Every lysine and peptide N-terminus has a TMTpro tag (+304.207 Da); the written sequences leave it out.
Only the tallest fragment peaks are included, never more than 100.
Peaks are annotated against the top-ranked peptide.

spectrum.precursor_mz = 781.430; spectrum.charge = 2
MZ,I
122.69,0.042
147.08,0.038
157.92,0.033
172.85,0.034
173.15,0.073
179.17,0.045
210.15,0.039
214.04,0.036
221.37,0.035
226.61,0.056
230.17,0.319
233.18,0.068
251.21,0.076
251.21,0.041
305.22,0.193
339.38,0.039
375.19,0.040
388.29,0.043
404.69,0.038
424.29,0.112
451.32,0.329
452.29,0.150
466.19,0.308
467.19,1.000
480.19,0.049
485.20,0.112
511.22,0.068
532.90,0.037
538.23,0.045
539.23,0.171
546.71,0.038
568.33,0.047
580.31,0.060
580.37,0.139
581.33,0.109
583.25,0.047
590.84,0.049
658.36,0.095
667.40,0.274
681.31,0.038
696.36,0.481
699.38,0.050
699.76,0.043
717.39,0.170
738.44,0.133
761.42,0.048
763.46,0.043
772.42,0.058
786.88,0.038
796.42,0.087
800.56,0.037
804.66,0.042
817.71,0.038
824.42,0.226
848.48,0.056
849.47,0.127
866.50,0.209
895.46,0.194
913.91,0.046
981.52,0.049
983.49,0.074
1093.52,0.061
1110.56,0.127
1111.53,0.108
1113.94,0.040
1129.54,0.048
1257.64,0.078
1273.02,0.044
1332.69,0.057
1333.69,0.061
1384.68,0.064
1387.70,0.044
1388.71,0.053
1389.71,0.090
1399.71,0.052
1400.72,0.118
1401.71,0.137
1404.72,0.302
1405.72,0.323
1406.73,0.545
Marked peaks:
- y1 +K, 451.32
- y2 +E, 580.37
- y3 +S, 667.40
- y4 +A, 738.44
- y5 +Q, 866.50
- y6 +D, 981.52
- y7 +E, 1110.56
- b1 +F, 452.29
- b2 +E, 581.33
- b3 +D, 696.36
- b4 +Q, 824.42
- b5 +A, 895.46
- b7 +SE, 1111.53
- y5-H2O, 848.48
- y5-NH3, 849.47
- b7-H2O, 1093.52
- a1, 424.29
- a4, 796.42
- precursor-H2O 2+, 772.42
- cleaved tag, 305.22
Proposed sequence: FEDQASEK
Confidence: 99%
Modifications: only the fixed ones
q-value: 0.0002
Source protein: Armadillo repeat containing, X-linked 4 (Armcx4, E9PWM3)
Protein positions: 1150-1157
Observed mass: 1560.845 Da

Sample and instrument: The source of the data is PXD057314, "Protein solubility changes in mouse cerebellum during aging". The sample comes from Mus musculus. Recorded for this sample: run type: fraction series; material: cerebellum; fraction: 54. Protein digestion was performed with trypsin. The instrument was Orbitrap Exploris 480, and the fragmentation method was HCD.